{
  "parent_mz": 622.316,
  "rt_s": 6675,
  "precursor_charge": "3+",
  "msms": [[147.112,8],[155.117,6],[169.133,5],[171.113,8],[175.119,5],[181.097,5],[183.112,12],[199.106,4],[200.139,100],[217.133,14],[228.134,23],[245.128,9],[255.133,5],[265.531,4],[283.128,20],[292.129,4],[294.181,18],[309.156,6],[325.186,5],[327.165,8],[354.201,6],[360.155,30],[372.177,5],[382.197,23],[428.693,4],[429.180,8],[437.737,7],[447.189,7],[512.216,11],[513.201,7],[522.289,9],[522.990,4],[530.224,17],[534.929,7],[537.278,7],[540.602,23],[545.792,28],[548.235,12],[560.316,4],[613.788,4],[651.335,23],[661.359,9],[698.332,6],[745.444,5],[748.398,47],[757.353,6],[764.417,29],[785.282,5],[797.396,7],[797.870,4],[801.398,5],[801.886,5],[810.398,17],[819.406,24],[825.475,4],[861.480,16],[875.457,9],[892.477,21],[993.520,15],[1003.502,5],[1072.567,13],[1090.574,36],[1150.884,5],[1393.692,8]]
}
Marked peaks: a2 200.139; y9 1090.574; internal-PFD 360.155; y6 764.417; y9++ 545.792; y14++ 819.406; y5 651.335; b2 228.134; y7 892.477; y2 294.181; y14-H2O++ 810.398; y8 993.520; internal-PF-CO 217.133; y9-H2O 1072.567; internal-PFDST 548.235; internal-PF 245.128; y7-NH3 875.457; y4 522.289; internal-PTQ 327.165; y12 1393.692; internal-TP-CO 171.113; y1 147.112; internal-PFDS 447.189; y7-H2O++ 437.737; y9-NH3++ 537.278; b7-H2O 757.353; internal-PTQ-H2O 309.156; internal-PTQLEE 698.332; internal-LEE 372.177; internal-TP-H2O 181.097; b3 325.186; internal-TP 199.106
Peptide candidates: {"NLPFDSTPTQLEEVFK": 0.99}
Calculated monoisotopic mass: 1863.9254 Da
Explained intensity: 64%
Bonds covered: 11 of 15
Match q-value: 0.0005
Measured neutral mass: 1863.926 Da
Residues whose order the peaks leave open: N1-L2, D5-T7, E13-V14

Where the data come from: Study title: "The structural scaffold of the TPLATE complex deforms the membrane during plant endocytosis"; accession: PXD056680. Material from Arabidopsis thaliana was analysed. Proteins were digested with trypsin.